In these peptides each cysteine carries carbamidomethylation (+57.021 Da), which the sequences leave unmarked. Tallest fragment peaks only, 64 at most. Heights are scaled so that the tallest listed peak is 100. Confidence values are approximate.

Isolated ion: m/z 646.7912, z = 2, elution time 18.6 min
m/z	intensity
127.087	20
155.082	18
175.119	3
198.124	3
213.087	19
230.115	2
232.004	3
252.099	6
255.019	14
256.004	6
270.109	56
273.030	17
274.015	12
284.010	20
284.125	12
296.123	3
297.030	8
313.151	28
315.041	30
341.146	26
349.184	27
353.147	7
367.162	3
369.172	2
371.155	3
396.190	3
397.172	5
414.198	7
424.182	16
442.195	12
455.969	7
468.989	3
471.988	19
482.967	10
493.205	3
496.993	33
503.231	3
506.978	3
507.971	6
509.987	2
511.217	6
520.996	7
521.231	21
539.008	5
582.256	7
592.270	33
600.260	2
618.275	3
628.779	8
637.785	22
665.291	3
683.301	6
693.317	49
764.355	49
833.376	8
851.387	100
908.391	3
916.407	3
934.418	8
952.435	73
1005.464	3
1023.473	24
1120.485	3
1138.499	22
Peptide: GPDATSATAGDSSR
Confidence: high, 99%
Modified residues: none
Theoretical neutral mass: 1291.5640 Da
Precursor error: +2.9 ppm
Intensity explained: 73%
Backbone bonds with an ion: 11 of 13
Peaks accounted for: y9 = 851.39, y10 = 952.44, b3 = 270.11, y7 = 693.32, y8 = 764.36, y6 = 592.27, a4 = 313.15, y3 = 349.18, b4 = 341.15, y11 = 1023.47, y12 = 1138.50, precursor-H2O 2+ = 637.79, y5 = 521.23, a2 = 127.09, internal-PD = 213.09, b2 = 155.08, b5-H2O = 424.18, b5 = 442.20, internal-PDA = 284.13, y9-H2O = 833.38, y10-H2O = 934.42, b7-H2O = 582.26, a5 = 414.20, b6-H2O = 511.22, b3-H2O = 252.10, b8-H2O = 683.30, y11-H2O = 1005.46, y1 = 175.12, y11-H2O 2+ = 503.23, y13 2+ = 618.28, y12-H2O = 1120.49, b7 = 600.26, internal-TAG = 230.12

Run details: The material is from Homo sapiens. The peptide ions were fragmented by HCD.